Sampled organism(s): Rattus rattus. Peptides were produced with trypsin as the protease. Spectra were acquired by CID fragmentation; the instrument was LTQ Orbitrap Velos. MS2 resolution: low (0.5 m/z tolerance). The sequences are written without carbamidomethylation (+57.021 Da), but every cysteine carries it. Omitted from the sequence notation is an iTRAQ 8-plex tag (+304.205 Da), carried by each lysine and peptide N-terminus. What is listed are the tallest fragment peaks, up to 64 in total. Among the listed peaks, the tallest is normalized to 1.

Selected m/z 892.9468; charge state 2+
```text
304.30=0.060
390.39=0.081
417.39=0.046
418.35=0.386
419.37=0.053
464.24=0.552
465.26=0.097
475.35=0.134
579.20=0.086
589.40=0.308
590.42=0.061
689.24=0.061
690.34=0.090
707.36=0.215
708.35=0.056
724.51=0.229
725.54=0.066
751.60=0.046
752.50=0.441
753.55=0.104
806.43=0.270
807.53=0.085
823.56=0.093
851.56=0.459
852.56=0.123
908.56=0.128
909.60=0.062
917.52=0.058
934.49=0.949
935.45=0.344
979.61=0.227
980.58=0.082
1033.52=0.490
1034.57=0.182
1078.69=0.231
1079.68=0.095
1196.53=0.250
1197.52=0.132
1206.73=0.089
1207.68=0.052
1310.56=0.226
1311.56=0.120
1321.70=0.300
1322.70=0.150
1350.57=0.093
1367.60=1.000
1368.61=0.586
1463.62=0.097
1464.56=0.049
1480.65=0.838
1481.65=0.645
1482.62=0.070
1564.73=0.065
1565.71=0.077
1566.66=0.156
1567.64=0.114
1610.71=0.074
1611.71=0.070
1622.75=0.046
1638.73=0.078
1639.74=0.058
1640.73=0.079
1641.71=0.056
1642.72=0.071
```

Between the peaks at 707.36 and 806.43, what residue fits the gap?
The peaks are 99.07 apart, matching valine (V) with residue mass 99.07.

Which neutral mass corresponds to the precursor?
(m/z − 1.00728) × 2 = 1783.879 Da.

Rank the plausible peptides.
{"LGNYVGAVQDCER": "99%"}

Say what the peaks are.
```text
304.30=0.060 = y2
390.39=0.081 = a1
417.39=0.046 = none
418.35=0.386 = b1
419.37=0.053 = b1 iso1
464.24=0.552 = y3
465.26=0.097 = y3 iso1
475.35=0.134 = b2
579.20=0.086 = y4
589.40=0.308 = b3
590.42=0.061 = b3 iso1
689.24=0.061 = y5-18
690.34=0.090 = y5-17
707.36=0.215 = y5
708.35=0.056 = y5 iso1
724.51=0.229 = a4
725.54=0.066 = none
751.60=0.046 = none
752.50=0.441 = b4
753.55=0.104 = b4 iso1
806.43=0.270 = y6
807.53=0.085 = y6 iso1
823.56=0.093 = a5
851.56=0.459 = b5
852.56=0.123 = b5 iso1
908.56=0.128 = b6
909.60=0.062 = b6 iso1
917.52=0.058 = y8-17
934.49=0.949 = y8
935.45=0.344 = y8 iso1
979.61=0.227 = b7
980.58=0.082 = b7 iso1
1033.52=0.490 = y9
1034.57=0.182 = y9 iso1
1078.69=0.231 = b8
1079.68=0.095 = b8 iso1
1196.53=0.250 = y10
1197.52=0.132 = y10 iso1
1206.73=0.089 = b9
1207.68=0.052 = b9 iso1
1310.56=0.226 = y11
1311.56=0.120 = y11 iso1
1321.70=0.300 = b10
1322.70=0.150 = b10 iso1
1350.57=0.093 = y12-17
1367.60=1.000 = y12
1368.61=0.586 = y12 iso1
1463.62=0.097 = none
1464.56=0.049 = none
1480.65=0.838 = none
1481.65=0.645 = none
1482.62=0.070 = none
1564.73=0.065 = none
1565.71=0.077 = none
1566.66=0.156 = none
1567.64=0.114 = none
1610.71=0.074 = b12
1611.71=0.070 = b12 iso1
1622.75=0.046 = none
1638.73=0.078 = none
1639.74=0.058 = none
1640.73=0.079 = none
1641.71=0.056 = none
1642.72=0.071 = none
```

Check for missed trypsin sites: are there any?
Missed cleavages: none.

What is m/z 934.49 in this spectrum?
That peak, m/z 934.49, is y8: the last 8 residues (GAVQDCER), charge 1+.

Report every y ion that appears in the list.
y2, y3, y4, y5, y6, y8, y9, y10, y11 and y12.

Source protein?
Small glutamine-rich tetratricopeptide repeat-containing protein alpha (Sgta, O70593, Rattus norvegicus), residues 138 to 150.